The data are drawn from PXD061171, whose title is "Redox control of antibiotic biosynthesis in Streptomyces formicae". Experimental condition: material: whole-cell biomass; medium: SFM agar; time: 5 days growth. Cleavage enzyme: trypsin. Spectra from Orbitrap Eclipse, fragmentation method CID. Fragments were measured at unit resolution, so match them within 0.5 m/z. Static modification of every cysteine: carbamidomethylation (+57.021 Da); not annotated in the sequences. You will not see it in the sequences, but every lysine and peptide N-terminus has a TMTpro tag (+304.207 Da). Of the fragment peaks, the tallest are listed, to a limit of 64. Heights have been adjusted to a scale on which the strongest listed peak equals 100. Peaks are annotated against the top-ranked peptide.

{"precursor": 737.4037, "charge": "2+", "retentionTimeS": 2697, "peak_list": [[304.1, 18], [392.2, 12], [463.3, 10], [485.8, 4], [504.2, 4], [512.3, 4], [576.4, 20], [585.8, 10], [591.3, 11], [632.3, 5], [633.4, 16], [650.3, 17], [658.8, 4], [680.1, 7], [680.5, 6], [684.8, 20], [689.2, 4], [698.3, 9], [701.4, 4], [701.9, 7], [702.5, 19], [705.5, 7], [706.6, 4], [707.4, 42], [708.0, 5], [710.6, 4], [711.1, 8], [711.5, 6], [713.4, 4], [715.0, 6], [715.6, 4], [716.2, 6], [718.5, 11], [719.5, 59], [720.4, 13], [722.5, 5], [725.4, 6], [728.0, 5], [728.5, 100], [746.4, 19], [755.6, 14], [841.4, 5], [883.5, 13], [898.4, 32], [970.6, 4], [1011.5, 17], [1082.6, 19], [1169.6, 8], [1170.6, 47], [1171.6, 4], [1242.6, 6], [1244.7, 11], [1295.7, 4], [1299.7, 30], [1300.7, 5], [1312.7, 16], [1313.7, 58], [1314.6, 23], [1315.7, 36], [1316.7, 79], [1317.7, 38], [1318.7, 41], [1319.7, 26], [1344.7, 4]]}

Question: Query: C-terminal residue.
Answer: Arginine (R)

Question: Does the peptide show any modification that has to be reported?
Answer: No reportable modification.

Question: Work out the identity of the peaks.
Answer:
mz,ion
304.1,y2
392.2,b1
463.3,b2
485.8,b7++
504.2,y4
576.4,b3
585.8,b9++
591.3,y5
633.4,b4
650.3,b10++
718.5,a5
728.5,precursor-H2O++
746.4,b5
841.4,y7
883.5,b6
898.4,y8
970.6,b7
1011.5,y9
1082.6,y10
1170.6,b9
1171.6,b9 M+1
1299.7,b10
1300.7,b10 M+1

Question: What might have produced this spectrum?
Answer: SALGIHSAEER, 99%

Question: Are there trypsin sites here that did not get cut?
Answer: It has none.